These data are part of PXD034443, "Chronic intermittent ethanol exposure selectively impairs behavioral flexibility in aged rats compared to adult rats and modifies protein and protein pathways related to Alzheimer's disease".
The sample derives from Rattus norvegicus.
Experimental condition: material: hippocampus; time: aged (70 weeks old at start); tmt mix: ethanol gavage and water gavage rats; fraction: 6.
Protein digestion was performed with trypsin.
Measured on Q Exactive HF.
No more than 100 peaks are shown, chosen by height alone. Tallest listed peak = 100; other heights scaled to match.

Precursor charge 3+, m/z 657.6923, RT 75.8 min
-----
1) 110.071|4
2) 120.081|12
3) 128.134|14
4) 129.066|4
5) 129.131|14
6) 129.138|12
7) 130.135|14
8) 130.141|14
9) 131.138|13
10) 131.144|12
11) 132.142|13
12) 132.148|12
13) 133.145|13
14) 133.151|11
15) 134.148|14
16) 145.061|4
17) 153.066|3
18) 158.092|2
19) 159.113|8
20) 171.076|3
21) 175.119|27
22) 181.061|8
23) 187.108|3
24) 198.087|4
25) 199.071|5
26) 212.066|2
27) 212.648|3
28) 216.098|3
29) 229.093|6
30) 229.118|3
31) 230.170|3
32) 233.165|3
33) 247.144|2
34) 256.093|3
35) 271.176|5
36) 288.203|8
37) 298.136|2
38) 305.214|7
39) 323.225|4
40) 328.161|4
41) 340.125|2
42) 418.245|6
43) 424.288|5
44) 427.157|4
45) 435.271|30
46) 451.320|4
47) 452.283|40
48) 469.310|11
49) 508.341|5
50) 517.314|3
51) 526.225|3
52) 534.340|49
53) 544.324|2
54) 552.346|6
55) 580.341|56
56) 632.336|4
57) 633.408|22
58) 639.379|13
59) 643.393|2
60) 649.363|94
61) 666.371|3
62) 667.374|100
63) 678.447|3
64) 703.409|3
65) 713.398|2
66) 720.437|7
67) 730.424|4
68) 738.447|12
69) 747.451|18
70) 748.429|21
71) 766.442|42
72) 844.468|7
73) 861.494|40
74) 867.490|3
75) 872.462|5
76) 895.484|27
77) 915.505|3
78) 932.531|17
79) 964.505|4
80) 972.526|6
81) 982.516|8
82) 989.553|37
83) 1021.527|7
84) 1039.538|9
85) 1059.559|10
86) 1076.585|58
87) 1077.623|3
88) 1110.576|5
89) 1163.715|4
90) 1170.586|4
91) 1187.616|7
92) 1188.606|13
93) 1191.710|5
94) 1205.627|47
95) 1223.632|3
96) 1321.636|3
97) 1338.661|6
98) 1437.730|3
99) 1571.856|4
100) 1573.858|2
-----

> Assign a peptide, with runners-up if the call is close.
[TMTpro]-FQSVESGANNVVFIR (very high)

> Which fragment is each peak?
b3 = 667.374, b3-H2O = 649.363, y10 = 1076.585, b2 = 580.341, y4 = 534.340, y11 = 1205.627, b4 = 766.442, y7 = 861.494, b1 = 452.283, y9 = 989.553, y3 = 435.271, b5 = 895.484, y1 = 175.119, y5 = 633.408, b4-H2O = 748.429, y6 = 747.451, y8 = 932.531, reporter = 134.148, reporter = 130.141, reporter = 130.135, reporter = 129.131, reporter = 128.134, reporter = 131.138, y11-NH3 = 1188.606, reporter = 133.145, reporter = 132.142, a3 = 639.379, a4 = 738.447, reporter = 131.144, reporter = 132.148, reporter = 129.138, imm. F = 120.081, reporter = 133.151, y10-NH3 = 1059.559, b7 = 1039.538, int. SV-CO = 159.113, y2 = 288.203, b6 = 982.516, y7-NH3 = 844.468, whole tag = 305.214, b7-H2O = 1021.527, y11-H2O = 1187.616, y9-NH3 = 972.526, a2 = 552.346, int. NN = 229.093, y3-NH3 = 418.245, b10 = 1338.661, y2-NH3 = 271.176, b8 = 1110.576, a1 = 424.288, int. NNV = 328.161, int. SG = 145.061, int. QS-H2O = 198.087, b6-H2O = 964.505, y6-NH3 = 730.424, int. GA = 129.066, b11 = 1437.730, a5 = 867.490, int. SV = 187.108, int. VE = 229.118, b10-NH3 = 1321.636, y8-NH3 = 915.505, int. QS = 216.098, y4-NH3 = 517.314, int. VF = 247.144, y1-NH3 = 158.092

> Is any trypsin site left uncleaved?
Zero.

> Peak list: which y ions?
y1, y2, y3, y4, y5, y6, y7, y8, y9, y10 and y11.

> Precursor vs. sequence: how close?
Since the calculated m/z is 657.6921, the error works out to +0.2 ppm.

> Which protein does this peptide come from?
THUMP domain containing 1 (AABR07005588.1, A0ABK0LET2), residues 117 to 131; it is shared, with other genes numbering 1.